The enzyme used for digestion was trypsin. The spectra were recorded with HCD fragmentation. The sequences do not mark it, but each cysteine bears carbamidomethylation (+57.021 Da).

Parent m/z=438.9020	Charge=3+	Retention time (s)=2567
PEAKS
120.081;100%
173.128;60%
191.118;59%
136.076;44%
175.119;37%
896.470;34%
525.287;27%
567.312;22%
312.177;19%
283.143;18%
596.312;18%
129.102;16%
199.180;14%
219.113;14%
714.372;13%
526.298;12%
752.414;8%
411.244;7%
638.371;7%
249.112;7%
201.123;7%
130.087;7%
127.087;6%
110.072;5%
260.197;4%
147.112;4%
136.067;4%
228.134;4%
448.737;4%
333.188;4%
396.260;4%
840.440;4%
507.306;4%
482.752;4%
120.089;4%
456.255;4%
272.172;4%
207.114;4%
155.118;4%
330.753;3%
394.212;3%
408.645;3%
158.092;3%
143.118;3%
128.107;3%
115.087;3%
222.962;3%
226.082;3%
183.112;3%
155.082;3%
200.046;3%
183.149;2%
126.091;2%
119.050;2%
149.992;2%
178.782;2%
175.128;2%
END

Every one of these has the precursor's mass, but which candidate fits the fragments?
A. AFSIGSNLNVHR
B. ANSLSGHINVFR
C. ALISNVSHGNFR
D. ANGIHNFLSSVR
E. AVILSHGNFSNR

A
b and y ions matched in the spectrum: 9 for A, 1 for B, 1 for C, 1 for D and 1 for E.

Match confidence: 99%
Labelled peaks: Imm-H = 110.072, Imm-F = 120.081, y1-NH3 = 158.092, int SI-CO = 173.128, y1 = 175.119, int SI-H2O = 183.112, a2 = 191.118, int SI = 201.123, b2 = 219.113, int NL = 228.134, y2 = 312.177, y3 = 411.244, y8++ = 448.737, y4 = 525.287, y5 = 638.371, y6 = 752.414, y8 = 896.470